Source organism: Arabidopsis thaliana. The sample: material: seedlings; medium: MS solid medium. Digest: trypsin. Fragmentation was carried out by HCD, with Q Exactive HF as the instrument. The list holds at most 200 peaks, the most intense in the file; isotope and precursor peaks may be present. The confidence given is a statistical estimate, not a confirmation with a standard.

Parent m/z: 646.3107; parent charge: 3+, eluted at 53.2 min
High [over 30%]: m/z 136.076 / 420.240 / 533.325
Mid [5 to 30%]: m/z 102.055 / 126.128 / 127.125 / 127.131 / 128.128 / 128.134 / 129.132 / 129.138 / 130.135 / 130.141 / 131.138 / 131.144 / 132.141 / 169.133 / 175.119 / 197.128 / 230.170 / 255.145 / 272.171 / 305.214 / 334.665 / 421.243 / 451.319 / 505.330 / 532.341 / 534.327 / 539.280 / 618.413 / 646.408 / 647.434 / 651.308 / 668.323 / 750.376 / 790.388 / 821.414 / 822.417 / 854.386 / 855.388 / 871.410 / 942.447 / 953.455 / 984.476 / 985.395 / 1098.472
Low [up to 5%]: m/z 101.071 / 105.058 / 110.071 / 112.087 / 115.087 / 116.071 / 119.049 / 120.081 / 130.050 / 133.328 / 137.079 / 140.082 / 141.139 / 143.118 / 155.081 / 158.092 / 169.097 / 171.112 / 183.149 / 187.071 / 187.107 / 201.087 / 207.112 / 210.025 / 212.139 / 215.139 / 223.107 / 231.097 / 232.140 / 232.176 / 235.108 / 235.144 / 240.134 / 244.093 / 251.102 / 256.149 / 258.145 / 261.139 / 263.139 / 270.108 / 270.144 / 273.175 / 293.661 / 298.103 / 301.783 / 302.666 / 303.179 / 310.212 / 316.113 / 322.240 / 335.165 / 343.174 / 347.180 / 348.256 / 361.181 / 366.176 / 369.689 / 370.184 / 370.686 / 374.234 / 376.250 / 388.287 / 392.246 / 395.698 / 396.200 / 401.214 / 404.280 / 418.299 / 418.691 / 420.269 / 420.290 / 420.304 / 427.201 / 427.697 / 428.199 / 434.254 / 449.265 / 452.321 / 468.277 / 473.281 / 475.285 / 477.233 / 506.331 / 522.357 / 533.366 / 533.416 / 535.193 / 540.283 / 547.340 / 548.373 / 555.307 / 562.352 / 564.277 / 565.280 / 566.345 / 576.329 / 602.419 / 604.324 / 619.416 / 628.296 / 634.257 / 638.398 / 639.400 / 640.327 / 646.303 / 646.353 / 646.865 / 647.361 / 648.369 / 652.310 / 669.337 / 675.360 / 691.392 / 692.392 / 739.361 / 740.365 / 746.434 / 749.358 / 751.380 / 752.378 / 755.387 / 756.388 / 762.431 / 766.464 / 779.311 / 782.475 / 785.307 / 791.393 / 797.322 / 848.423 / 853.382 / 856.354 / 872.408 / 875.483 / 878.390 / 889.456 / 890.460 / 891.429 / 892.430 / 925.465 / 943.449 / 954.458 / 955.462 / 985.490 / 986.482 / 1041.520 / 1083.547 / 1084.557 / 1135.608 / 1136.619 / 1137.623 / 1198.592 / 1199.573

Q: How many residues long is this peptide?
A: 14 amino acid residues.

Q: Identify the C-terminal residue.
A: The residue is arginine (R).

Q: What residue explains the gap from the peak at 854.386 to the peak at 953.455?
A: The observed gap, 99.069, agrees with the residue mass of valine (V), 99.068.

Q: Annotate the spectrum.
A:
y1: 175.119
y2: 272.171
y3: 401.214
y4: 564.277
y5: 651.308
y6: 750.376
y7: 821.414
y8: 984.476
y9: 1083.547
b1: 392.246
b2: 539.280
b3: 668.323
b4: 739.361
b5: 854.386
b6: 953.455
y1-NH3: 158.092
y2-NH3: 255.145
b2-CH4SO: 475.285
b3-CH4SO: 604.324
b4-CH4SO: 675.360
b5-CH4SO: 790.388
b6-CH4SO: 889.456
a3: 640.327
a6: 925.465
int. AVS-H2O: 240.134
int. AVS: 258.145
int. EAD-H2O: 298.103
int. EAD: 316.113
imm. E: 102.055
imm. R-NH3: 112.087
imm. Y: 136.076
cleaved tag: 305.214
tag reporter: 126.128
tag reporter: 127.125
tag reporter: 127.131
tag reporter: 128.128
tag reporter: 128.134
tag reporter: 129.132
tag reporter: 129.138
tag reporter: 130.135
tag reporter: 130.141
tag reporter: 131.138
tag reporter: 131.144
tag reporter: 132.141
imm. Y iso1: 137.079
y2-NH3 iso1: 256.149
y2 iso1: 273.175
b2 iso1: 540.283
y4 iso1: 565.280
y5 iso1: 652.310
b4 iso1: 740.365
y6 iso1: 751.380
y6 iso2: 752.378
b5-CH4SO iso1: 791.393
y7 iso1: 822.417
b5 iso1: 855.388
b6-CH4SO iso1: 890.460
b6 iso1: 954.458
b6 iso2: 955.462
y9 iso1: 1084.557

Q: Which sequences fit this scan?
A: [+304.2071]-SM[+15.9949]EADVYAVSYEPR
Probability: 90%